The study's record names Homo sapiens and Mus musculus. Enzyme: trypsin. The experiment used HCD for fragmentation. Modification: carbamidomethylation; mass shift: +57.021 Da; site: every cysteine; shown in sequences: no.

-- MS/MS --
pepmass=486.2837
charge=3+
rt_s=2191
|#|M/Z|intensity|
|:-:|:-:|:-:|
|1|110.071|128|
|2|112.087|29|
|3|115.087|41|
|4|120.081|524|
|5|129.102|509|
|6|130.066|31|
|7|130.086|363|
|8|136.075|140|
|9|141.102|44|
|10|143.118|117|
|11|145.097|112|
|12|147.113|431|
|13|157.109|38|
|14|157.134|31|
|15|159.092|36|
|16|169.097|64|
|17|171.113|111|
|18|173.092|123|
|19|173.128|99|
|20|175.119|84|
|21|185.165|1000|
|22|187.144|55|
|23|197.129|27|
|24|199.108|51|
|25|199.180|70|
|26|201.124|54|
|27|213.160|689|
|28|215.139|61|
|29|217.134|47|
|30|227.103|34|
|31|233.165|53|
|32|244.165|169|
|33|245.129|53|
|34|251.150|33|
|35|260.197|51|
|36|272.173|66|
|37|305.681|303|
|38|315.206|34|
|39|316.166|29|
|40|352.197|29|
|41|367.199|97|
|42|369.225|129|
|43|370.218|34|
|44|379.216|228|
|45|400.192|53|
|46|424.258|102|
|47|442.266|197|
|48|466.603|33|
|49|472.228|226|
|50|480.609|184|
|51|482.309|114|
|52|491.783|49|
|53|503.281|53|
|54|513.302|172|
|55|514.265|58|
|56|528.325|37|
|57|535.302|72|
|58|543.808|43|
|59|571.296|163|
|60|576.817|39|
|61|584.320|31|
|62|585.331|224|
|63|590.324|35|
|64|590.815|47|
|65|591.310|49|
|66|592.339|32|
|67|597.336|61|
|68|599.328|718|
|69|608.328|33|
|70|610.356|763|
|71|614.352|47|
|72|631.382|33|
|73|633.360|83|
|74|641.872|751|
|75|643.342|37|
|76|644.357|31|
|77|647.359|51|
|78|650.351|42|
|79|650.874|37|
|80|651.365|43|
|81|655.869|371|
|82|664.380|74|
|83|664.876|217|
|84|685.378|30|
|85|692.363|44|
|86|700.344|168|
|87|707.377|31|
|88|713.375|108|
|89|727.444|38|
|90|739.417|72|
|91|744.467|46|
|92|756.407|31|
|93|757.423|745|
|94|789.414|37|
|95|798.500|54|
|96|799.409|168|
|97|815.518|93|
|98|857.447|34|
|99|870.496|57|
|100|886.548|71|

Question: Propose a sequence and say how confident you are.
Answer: RWEVAALRSQLK (99%)

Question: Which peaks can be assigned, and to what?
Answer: {"147.113": "y1", "260.197": "y2", "631.382": "y5", "744.467": "y6", "815.518": "y7", "886.548": "y8", "650.874": "y11(2+)", "472.228": "b3", "571.296": "b4", "713.375": "b6", "491.783": "b8(2+)", "535.302": "b9(2+)", "599.328": "b10(2+)", "655.869": "b11(2+)", "129.102": "y1-H2O", "130.086": "y1-NH3", "614.352": "y5-NH3", "727.444": "y6-NH3", "641.872": "y11-H2O(2+)", "590.324": "b10-H2O(2+)", "590.815": "b10-NH3(2+)", "647.359": "b11-NH3(2+)", "685.378": "a6", "480.609": "parent-NH3(3+)", "112.087": "Imm-R-NH3", "159.092": "Imm-W"}
Likely interfering peptide: VIFPAPTPK, charge 2, m/z 485.29; its peaks: b2 213.160, y2 244.165, y4 442.266, y5 513.302, y6 610.356, y7 757.423